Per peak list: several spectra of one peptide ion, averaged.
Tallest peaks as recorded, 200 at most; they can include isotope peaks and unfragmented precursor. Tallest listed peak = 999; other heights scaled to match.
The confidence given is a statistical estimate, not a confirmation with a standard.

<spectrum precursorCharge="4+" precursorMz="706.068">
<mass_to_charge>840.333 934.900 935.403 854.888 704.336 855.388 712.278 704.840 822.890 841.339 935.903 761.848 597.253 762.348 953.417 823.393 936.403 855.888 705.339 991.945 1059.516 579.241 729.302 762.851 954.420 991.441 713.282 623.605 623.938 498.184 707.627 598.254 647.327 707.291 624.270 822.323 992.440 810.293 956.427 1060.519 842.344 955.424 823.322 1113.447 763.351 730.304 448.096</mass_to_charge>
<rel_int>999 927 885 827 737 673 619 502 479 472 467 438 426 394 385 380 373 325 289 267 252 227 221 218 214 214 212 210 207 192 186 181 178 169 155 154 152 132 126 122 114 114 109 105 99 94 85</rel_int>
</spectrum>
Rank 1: GHTDSVDQLC[Carbamidomethyl]WDPNHPDTVATAAADK
Confidence: 0.90
Modified residues: carbamidomethylation on C10; Formula: C118H177N35O44S; Matched intensity: 89%; Cleavages seen: 10 of 25; Residues whose order the peaks leave open: G1-S5, P13-H15, P16-V19, A20-K26
Ions assigned:
498.18,b5+
579.24,b6-H2O+
597.25,b6+
598.25,b6+ M+1
623.61,y17+++
623.94,y17+++ M+1
624.27,y17+++ M+2
647.33,y7+
704.34,y14++
704.84,y14++ M+1
705.34,y14++ M+2
712.28,b7+
713.28,b7+ M+1
761.85,y15++
762.35,y15++ M+1
762.85,y15++ M+2
763.35,y15++ M+3
822.32,b8-H2O+
823.32,b8-H2O+ M+1
840.33,b8+
841.34,b8+ M+1
842.34,b8+ M+2
854.89,y16++
855.39,y16++ M+1
855.89,y16++ M+2
934.90,y17++
935.40,y17++ M+1
935.90,y17++ M+2
936.40,y17++ M+3
953.42,b9+
954.42,b9+ M+1
955.42,b9+ M+2
956.43,b9+ M+3
991.44,y18++
991.95,y18++ M+1
992.44,y18++ M+2
1059.52,y11+
1060.52,y11+ M+1
1113.45,b10+

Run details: organism=Zea mays. Dissociation method: CID.